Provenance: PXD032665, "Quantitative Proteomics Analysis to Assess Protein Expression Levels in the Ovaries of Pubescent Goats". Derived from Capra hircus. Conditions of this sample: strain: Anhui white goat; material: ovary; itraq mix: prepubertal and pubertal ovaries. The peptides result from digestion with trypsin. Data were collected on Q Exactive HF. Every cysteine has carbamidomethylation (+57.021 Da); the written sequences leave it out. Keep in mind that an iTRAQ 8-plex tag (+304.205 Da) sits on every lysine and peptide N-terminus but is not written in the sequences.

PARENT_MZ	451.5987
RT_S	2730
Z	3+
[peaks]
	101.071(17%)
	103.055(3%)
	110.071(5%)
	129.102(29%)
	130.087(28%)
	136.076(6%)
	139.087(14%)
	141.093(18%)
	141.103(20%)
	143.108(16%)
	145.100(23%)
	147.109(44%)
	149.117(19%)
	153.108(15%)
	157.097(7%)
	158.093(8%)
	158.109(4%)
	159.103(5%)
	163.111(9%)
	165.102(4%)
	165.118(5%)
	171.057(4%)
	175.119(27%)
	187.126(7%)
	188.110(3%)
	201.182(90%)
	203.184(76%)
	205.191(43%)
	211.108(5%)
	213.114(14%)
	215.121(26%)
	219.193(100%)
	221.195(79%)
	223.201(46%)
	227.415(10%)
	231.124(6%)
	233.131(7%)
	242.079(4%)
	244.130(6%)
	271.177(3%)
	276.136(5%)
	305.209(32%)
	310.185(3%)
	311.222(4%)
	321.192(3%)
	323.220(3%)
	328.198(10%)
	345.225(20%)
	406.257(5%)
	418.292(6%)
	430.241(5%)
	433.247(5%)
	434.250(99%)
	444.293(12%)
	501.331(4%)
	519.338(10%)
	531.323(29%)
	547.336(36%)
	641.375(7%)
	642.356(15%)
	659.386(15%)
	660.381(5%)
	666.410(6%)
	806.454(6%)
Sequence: ELFQSVGIR, 0.99
Modified residues: only the fixed ones | Molecular formula: C54[13C]7H101N16[15N]O17 | Error: -1.8 ppm | Taxon: Capra hircus | Observed mass: 1351.774 Da | Residues the ladder does not order: G7-I8
What each peak is: 434.250 is b1 | 547.336 is b2 | 531.323 is y5 | 175.119 is y1 | 345.225 is y3 | 101.071 is imm Q | 642.356 is y6-17 | 659.386 is y6 | 444.293 is y4 | 328.198 is y3-17 | 519.338 is a2 | 158.093 is y1-17 | 641.375 is y6-18 | 806.454 is y7 | 666.410 is a3 | 244.130 is int(SVG) | 406.257 is a1 | 271.177 is y2-17 | 321.192 is y6-18^2